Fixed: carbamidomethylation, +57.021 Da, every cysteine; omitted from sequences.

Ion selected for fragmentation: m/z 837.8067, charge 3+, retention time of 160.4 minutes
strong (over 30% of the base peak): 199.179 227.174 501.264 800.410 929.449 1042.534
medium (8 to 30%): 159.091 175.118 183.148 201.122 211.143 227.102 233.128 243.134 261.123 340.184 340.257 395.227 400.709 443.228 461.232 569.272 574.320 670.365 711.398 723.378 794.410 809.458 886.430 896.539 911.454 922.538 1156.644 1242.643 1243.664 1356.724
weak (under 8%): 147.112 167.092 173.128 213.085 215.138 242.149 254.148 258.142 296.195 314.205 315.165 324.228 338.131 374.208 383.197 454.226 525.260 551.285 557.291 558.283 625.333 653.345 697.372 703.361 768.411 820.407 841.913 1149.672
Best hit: LLILSNLEPYLSLLEPELNAEK, 99%
Modified residues: none; Molecular formula: C116H191N25O36; Calculated monoisotopic mass: 2510.3884 Da; Explained intensity: 60%; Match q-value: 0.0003
Fragment annotation:
  147.112 y1
  173.128 LS-CO internal
  199.179 a2
  201.122 LS internal
  215.138 LE-CO internal
  227.102 EP internal
  227.174 b2
  233.128 PY-CO internal
  243.134 LE internal
  258.142 y2-H2O
  261.123 PY internal
  296.195 ILS-H2O internal
  314.205 ILS internal
  315.165 LSN internal
  340.184 LEP internal
  340.257 b3
  374.208 PYL internal
  400.709 y7^2
  443.228 y4-H2O
  454.226 NLEP internal
  461.232 y4
  525.260 PELNA internal
  557.291 y5-NH3
  574.320 y5
  703.361 y6
  800.410 y7
  896.539 b8
  929.449 y8
  1042.534 y9
  1156.644 b10
  1242.643 y11

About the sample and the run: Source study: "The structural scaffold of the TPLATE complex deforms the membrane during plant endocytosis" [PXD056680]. Source organism: Arabidopsis thaliana. Protein digestion was performed with trypsin.